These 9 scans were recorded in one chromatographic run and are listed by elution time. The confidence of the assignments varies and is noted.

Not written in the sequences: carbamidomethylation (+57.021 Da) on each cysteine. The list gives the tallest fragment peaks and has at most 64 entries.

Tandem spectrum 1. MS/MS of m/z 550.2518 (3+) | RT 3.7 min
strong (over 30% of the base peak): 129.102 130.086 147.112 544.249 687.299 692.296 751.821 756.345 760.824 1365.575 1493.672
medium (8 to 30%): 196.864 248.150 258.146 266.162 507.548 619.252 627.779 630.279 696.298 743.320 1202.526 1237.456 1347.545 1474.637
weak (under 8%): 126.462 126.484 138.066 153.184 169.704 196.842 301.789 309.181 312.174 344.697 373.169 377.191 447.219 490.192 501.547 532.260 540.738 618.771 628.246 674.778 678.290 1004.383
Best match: HKEHIAVYGEGNEK with a calcium ion in place of two protons (+37.947 Da) (unlocalised)
Conf.: highly likely
Fragment assignments: 129.102 is y1-H2O | 130.086 is y1-NH3 | 147.112 is y1 | 248.150 is b2-H2O | 258.146 is y2-H2O | 266.162 is b2 | 373.169 is y3-NH3 | 377.191 is b3-H2O | 447.219 is y4 | 532.260 is b4 | 544.249 is precursor-H2O³⁺ | 618.771 is y11-H2O²⁺ | 627.779 is y11²⁺ | 630.279 is b11²⁺ | 678.290 is b12-H2O²⁺ | 687.299 is b12²⁺ | 692.296 is y12²⁺ | 751.821 is b13²⁺ | 756.345 is y13²⁺ | 1202.526 is b10 | 1365.575 is y12-H2O | 1493.672 is y13-H2O

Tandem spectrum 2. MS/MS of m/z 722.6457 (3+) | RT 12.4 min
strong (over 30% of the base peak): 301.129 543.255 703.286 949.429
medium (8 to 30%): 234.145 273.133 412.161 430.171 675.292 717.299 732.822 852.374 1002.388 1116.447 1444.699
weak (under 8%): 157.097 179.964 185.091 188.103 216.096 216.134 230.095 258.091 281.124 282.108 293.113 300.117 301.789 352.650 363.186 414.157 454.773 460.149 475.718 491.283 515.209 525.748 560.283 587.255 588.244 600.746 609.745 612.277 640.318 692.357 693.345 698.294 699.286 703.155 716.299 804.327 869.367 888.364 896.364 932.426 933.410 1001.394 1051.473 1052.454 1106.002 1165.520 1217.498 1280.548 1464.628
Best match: HYELCPSNN(deam)TPCSNKESK
Conf.: more likely than not
Close rivals: HYELCPSN(deam)NTPCSNKESK, less likely
Fragment assignments for the leading candidate: 157.097 is internal-PS-CO | 185.091 is internal-PS | 216.134 is y2-H2O | 230.095 is internal-CP-CO | 234.145 is y2 | 258.091 is internal-CP | 273.133 is a2 | 293.113 is internal-YE | 301.129 is b2 | 363.186 is y3 | 412.161 is b3-H2O | 430.171 is b3 | 491.283 is y4 | 515.209 is internal-PSNN(deam)T | 525.748 is y9²⁺ | 543.255 is b4 | 675.292 is y12-NH3²⁺ | 692.357 is y6 | 703.286 is b5 | 716.299 is internal-PCSNKE | 852.374 is y7 | 869.367 is b7-H2O | 932.426 is y8-NH3 | 933.410 is y16²⁺ | 949.429 is y8 | 1001.394 is b17-H2O²⁺ | 1116.447 is b9 | 1165.520 is y10 | 1217.498 is b10

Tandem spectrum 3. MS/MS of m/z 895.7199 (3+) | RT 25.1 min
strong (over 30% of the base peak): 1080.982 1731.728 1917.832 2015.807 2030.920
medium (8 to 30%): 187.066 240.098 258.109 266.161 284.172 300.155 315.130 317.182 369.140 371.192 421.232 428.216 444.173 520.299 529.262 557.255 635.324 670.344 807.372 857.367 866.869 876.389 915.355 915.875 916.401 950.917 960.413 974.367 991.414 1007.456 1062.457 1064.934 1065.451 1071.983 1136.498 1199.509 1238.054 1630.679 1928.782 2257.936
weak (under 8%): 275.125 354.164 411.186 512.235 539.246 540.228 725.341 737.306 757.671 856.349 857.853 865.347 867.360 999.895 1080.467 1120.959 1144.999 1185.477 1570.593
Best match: LGEQELSVTSASGEHADS(ph)GDDVHHK
Conf.: almost certain
Fragment assignments: 240.098 is internal-EQ-H2O | 258.109 is internal-EQ | 266.161 is y2-H2O | 275.125 is internal-HH | 284.172 is y2 | 300.155 is b3 | 315.130 is internal-GEQ | 371.192 is internal-QEL | 411.186 is b4-NH3 | 421.232 is y3 | 428.216 is b4 | 444.173 is internal-GEQE | 520.299 is y4 | 529.262 is a5 | 539.246 is b5-H2O | 540.228 is b5-NH3 | 557.255 is b5 | 635.324 is y5 | 670.344 is b6 | 807.372 is y7 | 876.389 is y8-H3PO4 | 915.355 is y17²⁺ | 974.367 is y8 | 991.414 is y9-H3PO4 | 999.895 is y19-NH3²⁺ | 1062.457 is y10-H3PO4 | 1120.959 is y21-NH3²⁺ | 1199.509 is y11-H3PO4 | 1570.593 is y14 | 1630.679 is y16-H3PO4 | 1731.728 is y17-H3PO4 | 1917.832 is y19-H3PO4 | 1928.782 is y18 | 2015.807 is y19 | 2030.920 is y20-H3PO4 | 2257.936 is y21

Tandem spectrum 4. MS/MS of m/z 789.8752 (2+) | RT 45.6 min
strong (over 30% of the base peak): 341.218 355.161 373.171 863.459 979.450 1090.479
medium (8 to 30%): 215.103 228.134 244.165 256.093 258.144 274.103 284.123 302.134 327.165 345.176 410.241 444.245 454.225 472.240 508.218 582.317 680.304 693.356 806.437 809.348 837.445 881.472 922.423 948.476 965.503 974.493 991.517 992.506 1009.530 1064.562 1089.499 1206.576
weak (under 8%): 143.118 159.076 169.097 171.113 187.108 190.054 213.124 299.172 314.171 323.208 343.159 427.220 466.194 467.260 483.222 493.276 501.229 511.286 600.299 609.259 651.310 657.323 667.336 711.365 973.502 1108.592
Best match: VDSAVQGLEATS(ph)PPK
Conf.: almost certain
Fragment assignments: 143.118 is internal-AV-CO | 159.076 is internal-SA | 171.113 is internal-AV | 187.108 is a2 | 215.103 is b2 | 228.134 is internal-VQ | 244.165 is y2 | 256.093 is internal-DSA-H2O | 258.144 is internal-SAV | 274.103 is internal-DSA | 284.123 is b3-H2O | 299.172 is internal-AVQ | 302.134 is b3 | 314.171 is internal-LEA | 323.208 is y3-H2O | 341.218 is y3 | 345.176 is a4 | 355.161 is b4-H2O | 373.171 is b4 | 410.241 is y4-H3PO4 | 444.245 is a5 | 454.225 is b5-H2O | 472.240 is b5 | 508.218 is y4 | 511.286 is y5-H3PO4 | 582.317 is y6-H3PO4 | 600.299 is b6 | 609.259 is y5 | 657.323 is b7 | 680.304 is y6 | 711.365 is y7-H3PO4 | 809.348 is y7 | 881.472 is y9-H3PO4 | 922.423 is y8 | 979.450 is y9 | 1009.530 is y10-H3PO4 | 1089.499 is y10-H2O | 1090.479 is y10-NH3 | 1108.592 is y11-H3PO4 | 1206.576 is y11

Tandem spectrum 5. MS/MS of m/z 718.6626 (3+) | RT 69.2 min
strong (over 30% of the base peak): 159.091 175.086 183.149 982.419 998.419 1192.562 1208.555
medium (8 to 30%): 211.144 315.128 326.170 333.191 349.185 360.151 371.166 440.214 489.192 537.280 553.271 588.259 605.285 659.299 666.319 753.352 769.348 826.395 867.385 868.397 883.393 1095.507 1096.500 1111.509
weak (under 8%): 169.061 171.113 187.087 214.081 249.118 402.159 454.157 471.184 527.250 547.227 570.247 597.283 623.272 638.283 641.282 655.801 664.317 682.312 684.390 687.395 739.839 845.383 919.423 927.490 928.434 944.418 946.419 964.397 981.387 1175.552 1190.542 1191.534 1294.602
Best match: SSGQEVAWTPIDNSEGFW(ox)K
Conf.: about even
Fragment assignments: 159.091 is imm W | 171.113 is internal-VA | 183.149 is internal-PI-CO | 211.144 is internal-PI | 214.081 is b3-H2O | 315.128 is internal-GQE | 326.170 is internal-PID | 349.185 is y2 | 360.151 is b4 | 402.159 is internal-SGQE | 440.214 is internal-PIDN | 471.184 is b5-H2O | 489.192 is b5 | 553.271 is y4 | 570.247 is b6-H2O | 588.259 is b6 | 641.282 is b7-H2O | 659.299 is b7 | 664.317 is y5-H2O | 682.312 is y5 | 739.839 is y12-NH3²⁺ | 769.348 is y6 | 845.383 is b8 | 883.393 is y7 | 946.419 is b9 | 981.387 is y8-NH3 | 998.419 is y8 | 1111.509 is y9 | 1190.542 is y10-H2O | 1191.534 is y10-NH3 | 1208.555 is y10

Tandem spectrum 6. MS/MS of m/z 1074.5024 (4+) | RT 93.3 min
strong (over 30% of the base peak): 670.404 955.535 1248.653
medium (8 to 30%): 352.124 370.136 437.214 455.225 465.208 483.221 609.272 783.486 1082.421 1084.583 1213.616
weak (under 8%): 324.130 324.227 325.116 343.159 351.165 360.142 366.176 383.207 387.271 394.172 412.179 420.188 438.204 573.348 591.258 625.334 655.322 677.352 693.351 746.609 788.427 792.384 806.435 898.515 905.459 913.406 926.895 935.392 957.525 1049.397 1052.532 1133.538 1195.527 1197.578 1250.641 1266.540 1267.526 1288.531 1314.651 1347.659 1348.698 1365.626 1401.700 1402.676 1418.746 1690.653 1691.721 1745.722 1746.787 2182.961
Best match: AN(-nh3)GGSLPLITDDEESTADAHSWTVVDQTSTEEGDIPWVIR
Conf.: less likely
Fragment assignments: 324.130 is internal-DAH | 324.227 is internal-LPL | 343.159 is internal-VDQ | 352.124 is b5-H2O | 360.142 is internal-TEE | 370.136 is b5 | 383.207 is internal-PWV | 387.271 is y3 | 455.225 is a6 | 465.208 is b6-H2O | 483.221 is b6 | 573.348 is y4 | 670.404 is y5 | 693.351 is b8 | 783.486 is y6 | 788.427 is b9-H2O | 806.435 is b9 | 898.515 is y7 | 955.535 is y8 | 1084.583 is y9 | 1213.616 is y10 | 1314.651 is y11 | 1347.659 is y24-H2O²⁺ | 1401.700 is y12

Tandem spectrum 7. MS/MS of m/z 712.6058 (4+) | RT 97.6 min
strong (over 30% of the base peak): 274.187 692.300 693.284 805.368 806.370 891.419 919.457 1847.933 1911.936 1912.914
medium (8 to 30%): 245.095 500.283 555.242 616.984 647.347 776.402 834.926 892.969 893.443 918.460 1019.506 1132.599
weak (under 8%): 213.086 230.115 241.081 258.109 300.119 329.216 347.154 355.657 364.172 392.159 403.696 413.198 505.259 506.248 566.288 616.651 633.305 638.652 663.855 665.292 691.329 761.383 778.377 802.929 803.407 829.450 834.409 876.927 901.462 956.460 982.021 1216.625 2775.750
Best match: QETIDHLLPM(ox)FLQ(deam)MLKDEFPEVR with an M+1 precursor
Conf.: about even
Close rivals: QETIDHLLPM(ox)FLQMLKDEFPEVR with an M+2 precursor, less likely; QETIDHLLPMFLQM(ox)LKDEFPEVR with an M+2 precursor, less likely; Q(deam)ETIDHLLPM(ox)FLQMLKDEFPEVR with an M+1 precursor, less likely
Fragment assignments for the leading candidate: 230.115 is a2 | 241.081 is b2-NH3 | 258.109 is b2 | 274.187 is y2 | 500.283 is y4 | 647.347 is y5 | 776.402 is y6 | 891.419 is y7 | 1019.506 is y8 | 1132.599 is y9

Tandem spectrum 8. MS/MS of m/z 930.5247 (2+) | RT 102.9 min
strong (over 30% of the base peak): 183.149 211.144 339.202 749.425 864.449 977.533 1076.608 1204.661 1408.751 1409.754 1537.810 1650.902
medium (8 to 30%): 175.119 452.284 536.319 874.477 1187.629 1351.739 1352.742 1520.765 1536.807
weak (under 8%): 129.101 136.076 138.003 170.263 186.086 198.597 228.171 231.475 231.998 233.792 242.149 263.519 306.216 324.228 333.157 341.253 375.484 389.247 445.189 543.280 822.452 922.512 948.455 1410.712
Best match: LPLQGFQVLDNVFTLR
Conf.: almost certain
Fragment assignments: 175.119 is y1 | 183.149 is a2 | 186.086 is internal-QG | 211.144 is b2 | 242.149 is internal-LQ | 306.216 is b3-H2O | 324.228 is b3 | 333.157 is internal-QGF | 339.202 is internal-PLQ | 389.247 is y3 | 452.284 is b4 | 536.319 is y4 | 749.425 is y6 | 864.449 is y7 | 977.533 is y8 | 1076.608 is y9 | 1187.629 is y10-NH3 | 1204.661 is y10 | 1351.739 is y11 | 1352.742 is y11+i | 1408.751 is y12 | 1409.754 is y12+i | 1536.807 is y13

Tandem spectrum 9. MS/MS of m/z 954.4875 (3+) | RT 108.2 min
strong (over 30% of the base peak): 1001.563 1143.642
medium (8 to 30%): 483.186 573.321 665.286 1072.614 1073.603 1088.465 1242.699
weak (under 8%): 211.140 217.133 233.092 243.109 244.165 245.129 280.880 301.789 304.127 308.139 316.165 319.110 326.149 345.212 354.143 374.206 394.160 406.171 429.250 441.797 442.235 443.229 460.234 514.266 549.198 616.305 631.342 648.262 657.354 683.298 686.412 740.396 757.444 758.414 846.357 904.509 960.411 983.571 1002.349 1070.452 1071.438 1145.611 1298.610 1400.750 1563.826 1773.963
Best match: W(kyn)YETVYNQPIYSAVAAPFALLDTPK
Conf.: highly likely
Fragment assignments: 217.133 is internal-PF-CO | 243.109 is internal-NQ | 244.165 is y2 | 245.129 is internal-PF | 316.165 is internal-APF | 326.149 is a2 | 345.212 is y3 | 354.143 is b2 | 374.206 is internal-PIY | 394.160 is internal-YET | 406.171 is internal-YNQ | 429.250 is internal-PFAL | 442.235 is y4-H2O | 460.234 is y4 | 483.186 is b3 | 573.321 is y5 | 631.342 is internal-PIYSAV | 657.354 is internal-PFALLD | 665.286 is b5-H2O | 683.298 is b5 | 686.412 is y6 | 757.444 is y7 | 846.357 is b6 | 904.509 is y8 | 960.411 is b7 | 983.571 is y9-H2O | 1001.563 is y9 | 1070.452 is b8-H2O | 1071.438 is b8-NH3 | 1072.614 is y10 | 1088.465 is b8 | 1143.642 is y11 | 1242.699 is y12 | 1298.610 is b10 | 1563.826 is y15 | 1773.963 is y17

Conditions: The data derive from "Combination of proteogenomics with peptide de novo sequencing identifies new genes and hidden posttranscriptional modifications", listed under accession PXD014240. The sample is from Sordaria macrospora. Conditions of this sample: strain: R19027 (wild type); genotype: wild type; genome: PRJNA391581; material: mycelium; time: 7 days; medium: BMM liquid medium; method: trypsin digestion, pH 8. The digest was prepared with trypsin.